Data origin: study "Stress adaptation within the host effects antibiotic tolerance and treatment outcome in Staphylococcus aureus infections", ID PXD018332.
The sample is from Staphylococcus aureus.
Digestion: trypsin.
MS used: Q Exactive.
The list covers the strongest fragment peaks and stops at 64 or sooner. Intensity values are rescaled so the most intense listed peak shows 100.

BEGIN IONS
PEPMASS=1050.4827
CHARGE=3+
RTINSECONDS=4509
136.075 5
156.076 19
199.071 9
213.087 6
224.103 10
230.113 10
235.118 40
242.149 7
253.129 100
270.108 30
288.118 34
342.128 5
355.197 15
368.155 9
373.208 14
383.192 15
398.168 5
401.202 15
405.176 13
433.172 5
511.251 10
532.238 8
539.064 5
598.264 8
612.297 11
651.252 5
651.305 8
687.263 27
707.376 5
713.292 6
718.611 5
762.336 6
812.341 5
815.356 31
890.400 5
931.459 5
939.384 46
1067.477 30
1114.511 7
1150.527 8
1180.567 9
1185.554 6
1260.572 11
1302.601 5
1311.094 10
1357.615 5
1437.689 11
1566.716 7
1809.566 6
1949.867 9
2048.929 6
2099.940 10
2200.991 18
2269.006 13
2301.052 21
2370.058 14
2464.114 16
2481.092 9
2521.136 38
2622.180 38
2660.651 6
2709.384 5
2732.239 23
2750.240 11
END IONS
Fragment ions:
y2 253.129
y8 939.384
y2-H2O 235.118
b3 288.118
y9 1067.477
b3-H2O 270.108
internal PEDMVD 687.263
y1 156.076
y18 2200.991
b4-H2O 383.192
internal KPE 355.197
b4 401.202
a4 373.208
internal EQF 405.176
y12 1437.689
b6-H2O 612.297
y21^2 1260.572
b5-H2O 511.251
y22^2 1311.094
internal QT 230.113
y17 2099.940
b2-H2O 199.071
y10 1180.567
y3 368.155
y19^2 1150.527
y5 598.264
y13 1566.716
internal IQ 242.149
internal DP 213.087
y6 713.292
immonium Y 136.075
internal PED 342.128
b9-H2O 931.459
Top hit: ESAIQTGYVTEEQFEAWIKPEDMVDPH, 99%
Molecular formula: C140H205N33O48S
Precursor error: -2.3 ppm
Bond coverage: 17 of 26
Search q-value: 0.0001
Protein match: Fumarate hydratase class II (fumC, P64172)
Position in protein: 435-461
Protein's organism: Staphylococcus aureus
Neutral mass: 3148.426 Da
Order not fixed by the main ion series: E1-A3, G7-Y8, E11-F14, A16-W17, P20-E21, M23-V24